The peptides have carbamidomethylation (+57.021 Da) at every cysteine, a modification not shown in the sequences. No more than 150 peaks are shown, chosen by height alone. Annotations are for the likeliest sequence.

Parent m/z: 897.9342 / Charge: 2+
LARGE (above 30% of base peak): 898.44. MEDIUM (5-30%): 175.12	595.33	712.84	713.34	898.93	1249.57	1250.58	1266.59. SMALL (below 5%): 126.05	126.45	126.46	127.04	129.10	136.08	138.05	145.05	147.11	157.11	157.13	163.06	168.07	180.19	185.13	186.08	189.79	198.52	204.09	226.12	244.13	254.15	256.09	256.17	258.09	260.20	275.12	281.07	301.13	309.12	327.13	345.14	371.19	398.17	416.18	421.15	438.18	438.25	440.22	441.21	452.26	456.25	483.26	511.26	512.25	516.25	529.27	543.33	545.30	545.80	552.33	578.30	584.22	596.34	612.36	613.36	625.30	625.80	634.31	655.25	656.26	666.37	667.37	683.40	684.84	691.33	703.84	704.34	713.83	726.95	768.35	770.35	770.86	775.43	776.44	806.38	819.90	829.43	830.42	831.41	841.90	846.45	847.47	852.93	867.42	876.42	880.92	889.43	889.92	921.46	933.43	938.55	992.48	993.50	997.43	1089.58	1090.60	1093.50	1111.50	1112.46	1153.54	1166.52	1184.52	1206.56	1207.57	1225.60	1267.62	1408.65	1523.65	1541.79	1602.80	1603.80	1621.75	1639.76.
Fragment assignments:
175.12 → y1
612.36 → y5
683.40 → y6
846.45 → y7
1266.59 → y10
712.84 → y12++
770.35 → y13++
185.13 → b2
256.17 → b3
371.19 → b4
529.27 → b6
1112.46 → b10
157.11 → y1-H2O
595.33 → y5-NH3
666.37 → y6-NH3
829.43 → y7-NH3
992.48 → y8-NH3
1249.57 → y10-NH3
625.30 → y10-NH3++
703.84 → y12-H2O++
704.34 → y12-NH3++
511.26 → b6-H2O
768.35 → b8-H2O
157.13 → a2
889.43 → precursor-NH3++
345.14 → int ADGT
421.15 → int PCY
584.22 → int PCYY
655.25 → int PCYYA
136.08 → immonium Y
596.34 → y5-NH3 iso1
613.36 → y5 iso1
656.26 → int PCYYA iso1
667.37 → y6-NH3 iso1
889.92 → precursor-NH3++ iso1
1250.58 → y10-NH3 iso1
Top candidate: IAADGTPCYYAPPSRR
Certainty: very high
Mods: only the fixed ones; Elemental formula: C78H119N23O24S; Monoisotopic mass: 1793.8519 Da; Error: +1.1 ppm; Bonds covered: 8 of 15; From protein: UBC core domain-containing protein (SMACR_04345, A0A8S9A0L8); Location: 385-400

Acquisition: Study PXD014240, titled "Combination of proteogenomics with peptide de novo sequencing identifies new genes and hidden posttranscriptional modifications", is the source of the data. The sample derives from Sordaria macrospora. Sample conditions: strain: R19027 (wild type); genotype: wild type; genome: PRJNA391581; material: mycelium; time: 7 days; medium: BMM liquid medium; method: trypsin digestion, pH 8. The protein sample was treated with trypsin for digestion.